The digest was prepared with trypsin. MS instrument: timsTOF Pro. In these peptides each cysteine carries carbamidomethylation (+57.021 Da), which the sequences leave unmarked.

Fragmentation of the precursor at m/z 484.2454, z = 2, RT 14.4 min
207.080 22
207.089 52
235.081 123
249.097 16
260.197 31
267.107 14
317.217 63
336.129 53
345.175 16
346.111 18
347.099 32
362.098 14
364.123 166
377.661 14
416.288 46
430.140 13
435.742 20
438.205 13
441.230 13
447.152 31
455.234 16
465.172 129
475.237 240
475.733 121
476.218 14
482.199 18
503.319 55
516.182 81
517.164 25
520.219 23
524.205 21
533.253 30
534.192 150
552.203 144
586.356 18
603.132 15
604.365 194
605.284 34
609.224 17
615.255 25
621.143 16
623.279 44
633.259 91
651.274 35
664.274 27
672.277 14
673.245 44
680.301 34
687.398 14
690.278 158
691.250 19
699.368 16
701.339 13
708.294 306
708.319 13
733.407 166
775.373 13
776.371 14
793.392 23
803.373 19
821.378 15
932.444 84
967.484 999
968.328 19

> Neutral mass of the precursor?
966.476 Da [(m/z − 1.00728) × 2].

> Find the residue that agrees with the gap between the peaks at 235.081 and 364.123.
The two peaks differ by 129.042; this matches glutamate (E), residue mass 129.043.

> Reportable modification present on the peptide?
Yes, namely ammonia loss on N1.

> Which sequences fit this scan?
N[Ammonia-loss]HETSVGLK (0.90)

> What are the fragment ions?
[(260.197, "y2 +LK"), (317.217, "y3 +G"), (416.288, "y4 +V"), (503.319, "y5 +S"), (604.365, "y6 +T"), (733.407, "y7 +E"), (435.742, "y8²⁺ +H"), (235.081, "b2 +N[Ammonia-loss]H"), (364.123, "b3 +E"), (465.172, "b4 +T"), (552.203, "b5 +S"), (651.274, "b6 +V"), (708.294, "b7 +G"), (821.378, "b8 +L"), (586.356, "y6-H2O"), (346.111, "b3-H2O"), (347.099, "b3-NH3"), (534.192, "b5-H2O"), (633.259, "b6-H2O"), (690.278, "b7-H2O"), (803.373, "b8-H2O"), (207.089, "a2"), (336.129, "a3"), (524.205, "a5"), (623.279, "a6"), (680.301, "a7"), (475.237, "precursor-H2O²⁺"), (475.733, "precursor-NH3²⁺"), (967.484, "precursor"), (249.097, "HE-H2O internal"), (267.107, "HE internal"), (345.175, "TSVG internal")]

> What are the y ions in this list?
y2, y3, y4, y5, y6, y7 and y8.

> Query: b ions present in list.
b2, b3, b4, b5, b6, b7 and b8.